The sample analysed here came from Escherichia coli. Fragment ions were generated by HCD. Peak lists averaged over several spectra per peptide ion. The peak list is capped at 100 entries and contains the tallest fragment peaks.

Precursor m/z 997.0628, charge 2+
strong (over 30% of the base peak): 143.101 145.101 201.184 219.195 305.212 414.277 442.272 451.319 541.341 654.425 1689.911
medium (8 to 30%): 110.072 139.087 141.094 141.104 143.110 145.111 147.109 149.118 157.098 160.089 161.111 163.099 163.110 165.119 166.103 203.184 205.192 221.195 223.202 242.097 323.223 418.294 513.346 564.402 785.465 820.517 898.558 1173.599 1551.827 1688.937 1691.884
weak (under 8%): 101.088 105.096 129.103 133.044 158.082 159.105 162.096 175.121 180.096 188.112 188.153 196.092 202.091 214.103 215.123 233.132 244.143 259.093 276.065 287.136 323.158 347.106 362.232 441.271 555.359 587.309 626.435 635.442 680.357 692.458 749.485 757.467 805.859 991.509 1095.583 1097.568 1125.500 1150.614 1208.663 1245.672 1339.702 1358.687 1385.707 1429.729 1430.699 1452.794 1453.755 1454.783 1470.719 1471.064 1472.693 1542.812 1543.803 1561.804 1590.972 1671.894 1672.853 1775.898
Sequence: [+304.2054]-HVLMLC[+57.0215]DAGGAIK[+304.2054] (99%)
Modified residues: an iTRAQ 8-plex tag on the N-terminus, carbamidomethylation on C6 and an iTRAQ 8-plex tag on K13; Monoisotopic mass: 1992.1110 Da; Share of listed intensity explained: 38%; Bond coverage: 11 of 12; Order taken from the database: C6-D7
Peak labels: y1 = 451.319, y2 = 564.402, y3 = 635.442, y4 = 692.458, y5 = 749.485, y6 = 820.517, y8 = 1095.583, y9 = 1208.663, y10 = 1339.702, y11 = 1452.794, b1 = 442.272, b2 = 541.341, b3 = 654.425, b4 = 785.465, b5 = 898.558, b7 = 1173.599, b7++ = 587.309, b10 = 1358.687, b11 = 1429.729, b12 = 1542.812, a1 = 414.277, a2 = 513.346, a3 = 626.435, a4 = 757.467, C[+57.0215]DA internal = 347.106, immonium H = 110.072, immonium C(cam) = 133.044, tag ion = 305.212, b12 M+1 = 1543.803